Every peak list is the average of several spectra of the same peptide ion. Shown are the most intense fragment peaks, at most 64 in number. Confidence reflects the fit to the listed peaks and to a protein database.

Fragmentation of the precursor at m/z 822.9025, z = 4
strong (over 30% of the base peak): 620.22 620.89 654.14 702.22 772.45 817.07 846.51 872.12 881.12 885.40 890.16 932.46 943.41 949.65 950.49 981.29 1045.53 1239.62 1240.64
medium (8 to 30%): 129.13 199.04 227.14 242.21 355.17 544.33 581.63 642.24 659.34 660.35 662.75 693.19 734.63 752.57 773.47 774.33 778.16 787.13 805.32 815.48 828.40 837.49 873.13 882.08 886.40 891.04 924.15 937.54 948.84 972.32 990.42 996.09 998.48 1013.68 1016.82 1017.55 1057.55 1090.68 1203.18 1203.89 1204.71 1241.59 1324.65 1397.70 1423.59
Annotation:
881.12	b16-H2O++
1239.62	y10
890.16	b16++
885.40	y7
620.22	y10++
702.22	b12++
846.51	b15++
772.45	y6
837.49	b15-H2O++
990.42	b18++
659.34	y5
787.13	b14-H2O++
752.57	b13++
544.33	y4
1397.70	y12
129.13	y1-H2O
937.54	b17-H2O++
1013.68	y8
199.04	y3++
886.40	y7 M+1
Top hit: KPWMNSYGHSLTTSTSISAPEQILDFSYK
Certainty: good, 90%
Bonds covered: 13 of 28
Residues whose order the peaks leave open: K1-T12, S14-T15, P20-E21, S27-K29

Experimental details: The sample material stems from Escherichia coli. Peptide fragmentation: HCD. Expect fragment mass errors of up to 0.5 m/z.